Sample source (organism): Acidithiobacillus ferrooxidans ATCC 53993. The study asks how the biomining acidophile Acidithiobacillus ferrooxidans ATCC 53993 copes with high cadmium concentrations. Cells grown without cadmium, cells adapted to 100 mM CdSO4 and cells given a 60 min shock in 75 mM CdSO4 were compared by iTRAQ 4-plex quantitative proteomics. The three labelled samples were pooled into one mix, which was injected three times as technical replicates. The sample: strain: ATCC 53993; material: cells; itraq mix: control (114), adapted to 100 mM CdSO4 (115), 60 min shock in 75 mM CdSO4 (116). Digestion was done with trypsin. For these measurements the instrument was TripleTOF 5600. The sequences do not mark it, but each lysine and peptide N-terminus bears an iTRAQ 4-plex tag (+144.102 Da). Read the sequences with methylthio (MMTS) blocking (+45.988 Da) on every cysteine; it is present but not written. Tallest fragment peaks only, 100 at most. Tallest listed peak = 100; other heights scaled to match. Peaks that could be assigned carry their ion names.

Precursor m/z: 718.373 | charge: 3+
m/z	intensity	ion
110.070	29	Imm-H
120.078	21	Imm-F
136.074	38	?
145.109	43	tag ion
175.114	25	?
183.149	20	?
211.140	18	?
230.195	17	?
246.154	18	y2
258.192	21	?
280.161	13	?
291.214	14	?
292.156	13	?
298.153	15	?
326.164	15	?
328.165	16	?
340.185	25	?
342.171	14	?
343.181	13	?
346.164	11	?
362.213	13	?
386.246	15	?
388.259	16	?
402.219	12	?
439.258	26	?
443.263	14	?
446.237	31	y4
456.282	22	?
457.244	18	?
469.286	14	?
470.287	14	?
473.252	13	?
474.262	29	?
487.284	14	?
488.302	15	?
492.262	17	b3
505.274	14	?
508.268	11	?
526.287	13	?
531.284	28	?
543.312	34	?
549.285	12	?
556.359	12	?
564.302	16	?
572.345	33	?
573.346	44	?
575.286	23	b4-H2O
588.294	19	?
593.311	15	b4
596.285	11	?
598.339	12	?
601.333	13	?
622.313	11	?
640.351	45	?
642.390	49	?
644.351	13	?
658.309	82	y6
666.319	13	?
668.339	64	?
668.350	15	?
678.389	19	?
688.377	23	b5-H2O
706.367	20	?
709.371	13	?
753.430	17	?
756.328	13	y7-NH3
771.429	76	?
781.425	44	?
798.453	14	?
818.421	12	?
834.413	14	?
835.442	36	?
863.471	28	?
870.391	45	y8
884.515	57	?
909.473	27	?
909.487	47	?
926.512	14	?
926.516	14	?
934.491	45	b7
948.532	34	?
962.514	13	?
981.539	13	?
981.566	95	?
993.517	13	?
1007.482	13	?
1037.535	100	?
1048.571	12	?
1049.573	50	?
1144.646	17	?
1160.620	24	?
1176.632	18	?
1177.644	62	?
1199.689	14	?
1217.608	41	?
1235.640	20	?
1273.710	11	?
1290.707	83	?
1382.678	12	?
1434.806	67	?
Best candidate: FAETLIDLVHPDPDEAAR
Confidence: very likely
Modified residues: only the fixed ones; Elemental formula: C93[13C]3H149N24[15N]O31; Monoisotopic mass: 2152.0922 Da; Intensity explained: 16%; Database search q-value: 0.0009; Taxon: Acidithiobacillus ferrooxidans; Neutral mass: 2152.097 Da